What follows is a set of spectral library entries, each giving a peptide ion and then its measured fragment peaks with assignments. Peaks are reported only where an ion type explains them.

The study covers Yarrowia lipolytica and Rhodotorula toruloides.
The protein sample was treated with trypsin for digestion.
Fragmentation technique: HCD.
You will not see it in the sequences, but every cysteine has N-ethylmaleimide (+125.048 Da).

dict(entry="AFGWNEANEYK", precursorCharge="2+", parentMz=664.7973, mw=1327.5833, mz_values=[120.0797, 129.1014, 130.0852, 136.0753, 147.1118, 159.0907, 191.1166, 216.1134, 219.1123, 244.1071, 276.1328, 310.1755, 553.2593, 607.2701, 624.2988, 656.2882, 753.3396, 867.3868, 1053.4666, 1110.4862], intensity_values=[614, 89, 50, 77, 133, 223, 547, 93, 179, 92, 309, 86, 130, 71, 260, 89, 155, 742, 181, 1000], assignment=["imm. F", "y1-H2O", "y1-NH3", "imm. Y", "y1", "imm. W", "a2", "internal-GW-CO", "b2", "internal-GW", "b3", "y2", "y4", "y5-NH3", "y5", "parent-NH3^2", "y6", "y7", "y8", "y9"])
Conf.: very strong